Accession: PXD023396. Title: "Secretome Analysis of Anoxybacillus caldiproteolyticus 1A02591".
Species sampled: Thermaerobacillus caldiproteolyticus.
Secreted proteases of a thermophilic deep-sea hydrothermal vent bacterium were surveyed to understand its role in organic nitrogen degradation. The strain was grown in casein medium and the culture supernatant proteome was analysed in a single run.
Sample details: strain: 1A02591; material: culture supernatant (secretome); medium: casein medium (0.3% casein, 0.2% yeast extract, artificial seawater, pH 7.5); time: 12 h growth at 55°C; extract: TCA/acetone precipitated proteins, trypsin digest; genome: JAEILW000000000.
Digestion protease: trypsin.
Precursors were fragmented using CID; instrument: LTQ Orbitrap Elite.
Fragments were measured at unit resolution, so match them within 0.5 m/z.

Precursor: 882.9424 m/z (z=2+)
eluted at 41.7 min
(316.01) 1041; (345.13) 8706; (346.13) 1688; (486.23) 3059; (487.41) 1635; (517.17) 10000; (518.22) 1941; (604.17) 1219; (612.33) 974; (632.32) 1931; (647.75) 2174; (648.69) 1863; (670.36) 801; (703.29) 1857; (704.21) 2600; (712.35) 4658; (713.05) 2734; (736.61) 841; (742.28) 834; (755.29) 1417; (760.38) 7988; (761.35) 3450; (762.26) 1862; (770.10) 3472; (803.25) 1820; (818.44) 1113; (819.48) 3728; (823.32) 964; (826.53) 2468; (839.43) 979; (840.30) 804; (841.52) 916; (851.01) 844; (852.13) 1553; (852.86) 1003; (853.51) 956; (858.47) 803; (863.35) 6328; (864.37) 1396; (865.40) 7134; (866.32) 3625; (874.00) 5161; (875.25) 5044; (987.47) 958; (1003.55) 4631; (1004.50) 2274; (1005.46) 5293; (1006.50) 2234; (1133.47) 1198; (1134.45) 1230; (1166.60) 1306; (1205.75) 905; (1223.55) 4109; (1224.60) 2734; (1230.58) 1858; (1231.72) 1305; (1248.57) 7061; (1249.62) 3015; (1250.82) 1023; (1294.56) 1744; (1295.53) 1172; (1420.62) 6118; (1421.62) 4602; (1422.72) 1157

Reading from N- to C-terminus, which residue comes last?
That is arginine (R).

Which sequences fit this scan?
LLDEAGYKDKDGDGLR
Certainty: 0.99

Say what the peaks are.
345.13 -> y3 +GLR, 517.17 -> y5 +GD, 632.32 -> y6 +D, 760.38 -> y7 +K, 875.25 -> y8 +D, 1003.55 -> y9 +K, 1166.60 -> y10 +Y, 1223.55 -> y11 +G, 612.33 -> y11^2, 1294.56 -> y12 +A, 647.75 -> y12^2, 712.35 -> y13^2 +E, 770.10 -> y14^2 +D, 826.53 -> y15^2 +L, 1005.46 -> b9, 1133.47 -> b10 +K, 1248.57 -> b11 +D, 1420.62 -> b13 +GD, 742.28 -> y7-H2O, 987.47 -> b9-H2O, 1230.58 -> b11-H2O, 874.00 -> p-H2O^2, 518.22 -> y5 M+1, 761.35 -> y7 M+1, 1004.50 -> y9 M+1, 1006.50 -> b9 M+1, 1224.60 -> y11 M+1, 1231.72 -> b11-H2O M+1, 1249.62 -> b11 M+1, 1295.53 -> y12 M+1, 1421.62 -> b13 M+1

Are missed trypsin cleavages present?
The enzyme failed to cut after K8 and K10, giving a count of 2.

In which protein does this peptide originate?
Peptide/nickel transport system substrate-binding protein (HNR31_003217, A0A7W0C114), residues 406 to 421.

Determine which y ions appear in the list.
y3, y5, y6, y7, y8, y9, y10, y11, y12, y13, y14 and y15.